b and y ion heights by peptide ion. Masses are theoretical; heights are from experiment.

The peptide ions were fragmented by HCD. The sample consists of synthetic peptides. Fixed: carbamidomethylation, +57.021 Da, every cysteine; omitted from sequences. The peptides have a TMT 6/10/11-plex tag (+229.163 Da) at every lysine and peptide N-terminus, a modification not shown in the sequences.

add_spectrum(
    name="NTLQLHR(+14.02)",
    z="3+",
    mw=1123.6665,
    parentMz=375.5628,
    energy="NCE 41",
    msms=[
    (163.600,90,"y2^2"),
    (189.135,999,"y1"),
    (326.194,250,"y2"),
    (344.213,819,"b1"),
    (439.278,90,"y3"),
    (445.261,769,"b2"),
    (558.345,70,"b3"),
    (567.336,100,"y4")
]
)

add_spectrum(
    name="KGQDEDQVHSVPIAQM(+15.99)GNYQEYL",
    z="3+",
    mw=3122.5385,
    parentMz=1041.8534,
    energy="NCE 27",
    msms=[
    (132.102,30,"y1"),
    (295.165,140,"y2"),
    (386.758,10,"b3^2"),
    (424.208,20,"y3"),
    (444.271,140,"b4^2"),
    (508.792,30,"b5^2"),
    (552.266,50,"y4"),
    (566.306,190,"b6^2"),
    (587.428,10,"b1"),
    (630.335,110,"b7^2"),
    (679.869,220,"b8^2"),
    (715.330,20,"y5"),
    (748.399,330,"b9^2"),
    (791.915,410,"b10^2"),
    (841.449,999,"b11^2"),
    (887.535,40,"b4"),
    (889.976,70,"b12^2"),
    (946.518,350,"b13^2"),
    (982.036,200,"b14^2"),
    (1033.430,30,"y8"),
    (1046.065,170,"b15^2"),
    (1119.583,100,"b16^2"),
    (1131.605,30,"b6"),
    (1148.094,30,"b17^2"),
    (1161.488,20,"y9"),
    (1205.115,80,"b18^2"),
    (1232.525,40,"y10"),
    (1286.647,80,"b19^2"),
    (1350.676,30,"b20^2"),
    (1358.732,40,"b8"),
    (1415.198,20,"b21^2"),
    (1442.662,100,"y12"),
    (1681.891,20,"b11")
]
)

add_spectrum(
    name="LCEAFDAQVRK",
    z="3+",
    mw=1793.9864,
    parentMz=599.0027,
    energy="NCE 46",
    msms=[
    (266.692,20,"y2^2"),
    (343.254,490,"b1"),
    (376.276,849,"y1"),
    (380.256,40,"y4^2"),
    (415.774,829,"y5^2"),
    (473.288,589,"y6^2"),
    (503.285,529,"b2"),
    (532.377,40,"y2"),
    (546.822,20,"y7^2"),
    (582.340,90,"y8^2"),
    (631.445,40,"y3"),
    (632.328,999,"b3"),
    (646.862,30,"y9^2"),
    (703.365,869,"b4"),
    (710.366,20,"b10^2"),
    (726.877,140,"y10^2"),
    (759.504,40,"y4"),
    (830.541,280,"y5"),
    (850.433,160,"b5"),
    (945.568,90,"y6"),
    (965.460,779,"b6"),
    (1036.497,140,"b7"),
    (1092.636,110,"y7"),
    (1163.673,120,"y8"),
    (1263.624,50,"b9"),
    (1292.716,60,"y9"),
    (1452.747,60,"y10")
]
)

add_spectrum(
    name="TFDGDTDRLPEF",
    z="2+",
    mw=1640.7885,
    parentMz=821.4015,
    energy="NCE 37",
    msms=[
    (166.086,30,"y1"),
    (295.129,40,"y2"),
    (331.218,320,"b1"),
    (392.182,390,"y3"),
    (478.286,150,"b2"),
    (505.266,60,"y4"),
    (569.272,649,"b8^2"),
    (593.313,999,"b3"),
    (625.814,120,"b9^2"),
    (650.335,100,"b4"),
    (661.367,689,"y5"),
    (674.341,50,"b10^2"),
    (738.862,210,"b11^2"),
    (765.362,849,"b5"),
    (776.394,60,"y6"),
    (866.409,130,"b6"),
    (877.441,839,"y7"),
    (981.436,480,"b7"),
    (992.468,30,"y8"),
    (1049.490,879,"y9"),
    (1137.537,30,"b8"),
    (1164.517,160,"y10"),
    (1311.585,170,"y11")
]
)

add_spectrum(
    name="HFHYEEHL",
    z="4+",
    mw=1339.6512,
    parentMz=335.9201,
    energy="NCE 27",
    msms=[
    (132.102,290,"y1"),
    (184.118,220,"b1^2"),
    (217.790,190,"b3^3"),
    (269.161,350,"y2"),
    (326.182,789,"b3^2"),
    (367.229,859,"b1"),
    (398.203,170,"y3"),
    (407.714,290,"b4^2"),
    (414.188,160,"y6^2"),
    (472.235,649,"b5^2"),
    (487.722,100,"y7^2"),
    (514.298,999,"b2"),
    (527.246,210,"y4"),
    (536.756,380,"b6^2"),
    (651.356,330,"b3"),
    (690.309,110,"y5")
]
)

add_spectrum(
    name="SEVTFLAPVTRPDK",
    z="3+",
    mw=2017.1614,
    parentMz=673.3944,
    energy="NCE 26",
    msms=[
    (294.681,80,"y3^2"),
    (317.202,210,"b1"),
    (372.732,30,"y4^2"),
    (376.276,999,"y1"),
    (423.256,70,"y5^2"),
    (446.245,529,"b2"),
    (491.303,60,"y2"),
    (521.316,390,"y7^2"),
    (545.313,300,"b3"),
    (556.835,270,"y8^2"),
    (588.355,879,"y3"),
    (613.377,160,"y9^2"),
    (646.361,290,"b4"),
    (686.911,240,"y10^2"),
    (715.914,629,"b11^2"),
    (737.435,529,"y11^2"),
    (786.969,509,"y12^2"),
    (793.429,460,"b5"),
    (821.954,819,"b13^2"),
    (851.490,210,"y13^2"),
    (906.513,310,"b6"),
    (977.551,500,"b7"),
    (1041.625,230,"y7"),
    (1112.662,100,"y8")
]
)